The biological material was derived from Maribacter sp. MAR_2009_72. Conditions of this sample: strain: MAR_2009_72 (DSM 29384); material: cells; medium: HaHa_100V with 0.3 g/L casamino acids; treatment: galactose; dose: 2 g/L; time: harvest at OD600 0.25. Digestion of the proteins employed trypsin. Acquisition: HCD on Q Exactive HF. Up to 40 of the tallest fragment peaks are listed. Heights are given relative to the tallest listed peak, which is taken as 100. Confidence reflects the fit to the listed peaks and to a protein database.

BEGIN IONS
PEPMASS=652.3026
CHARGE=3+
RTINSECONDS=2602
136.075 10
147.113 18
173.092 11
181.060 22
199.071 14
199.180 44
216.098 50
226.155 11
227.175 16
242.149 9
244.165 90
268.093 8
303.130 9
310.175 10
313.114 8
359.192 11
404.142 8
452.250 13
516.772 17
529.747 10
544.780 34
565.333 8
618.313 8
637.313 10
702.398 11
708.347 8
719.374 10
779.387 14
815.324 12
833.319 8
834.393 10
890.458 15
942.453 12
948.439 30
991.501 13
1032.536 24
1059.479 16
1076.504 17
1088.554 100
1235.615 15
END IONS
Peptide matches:
* SQSSNDTFPTGMHIAAYK [0.99]
Molecular formula: C84H127N23O29S | Error: -1.6 ppm | Matched intensity: 45% | Backbone bonds with an ion: 11 of 17
Peak identities: 147.11 -> y1+ +K, 310.18 -> y2+ +Y, 452.25 -> y4+ +AA, 565.33 -> y5+ +I, 702.40 -> y6+ +H, 890.46 -> y8+ +GM, 991.50 -> y9+ +T, 1088.55 -> y10+ +P, 544.78 -> y10++, 1235.62 -> y11+ +F, 618.31 -> y11++, 216.10 -> b2+ +SQ, 303.13 -> b3+ +S, 199.07 -> b2-NH3+, 404.14 -> internal SSND, 637.31 -> internal PTGMHI, 136.08 -> imm. Y
Likely also present: ILQNDFNVDPK, charge 2, m/z 651.84; its peaks: 227.18 -> b2+, 244.17 -> y2+, 359.19 -> y3+, 719.37 -> y6+, 834.39 -> y7+, 948.44 -> y8+, 1076.50 -> y9+